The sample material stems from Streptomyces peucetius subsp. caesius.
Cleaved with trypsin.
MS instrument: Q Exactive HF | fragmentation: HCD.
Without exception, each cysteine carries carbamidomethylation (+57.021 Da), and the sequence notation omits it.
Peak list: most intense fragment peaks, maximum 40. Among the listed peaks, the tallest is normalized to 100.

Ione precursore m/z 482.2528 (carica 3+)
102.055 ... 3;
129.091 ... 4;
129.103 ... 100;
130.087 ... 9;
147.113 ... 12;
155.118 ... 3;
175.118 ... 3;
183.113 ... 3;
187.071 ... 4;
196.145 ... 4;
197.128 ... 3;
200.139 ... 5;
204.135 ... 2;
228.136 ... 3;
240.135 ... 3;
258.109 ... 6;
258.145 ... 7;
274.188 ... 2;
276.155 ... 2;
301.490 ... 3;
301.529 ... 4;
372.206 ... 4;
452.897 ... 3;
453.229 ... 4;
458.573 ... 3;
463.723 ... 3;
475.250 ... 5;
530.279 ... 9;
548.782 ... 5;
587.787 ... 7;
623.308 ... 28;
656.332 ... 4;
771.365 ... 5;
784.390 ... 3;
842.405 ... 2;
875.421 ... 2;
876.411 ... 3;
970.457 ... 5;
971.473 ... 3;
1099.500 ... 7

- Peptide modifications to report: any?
  No modification to report.

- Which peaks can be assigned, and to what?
  - 147.11: y1 +K
- 276.16: y2 +E
- 475.25: y4 +AQ
- 875.42: y7 +ERD
- 530.28: y9 2+ +AL
- 587.79: y10 2+ +D
- 623.31: y11 2+ +A
- 458.57: y12 3+ +K
- 200.14: b2 +AK
- 129.10: y1-H2O
- 130.09: y1-NH3
- 258.15: y2-H2O
- 971.47: y8-NH3
- 183.11: b2-NH3
- 258.11: int. ADA
- 102.06: E immonium

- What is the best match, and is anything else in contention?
  1. AKADALERDAQEK	99%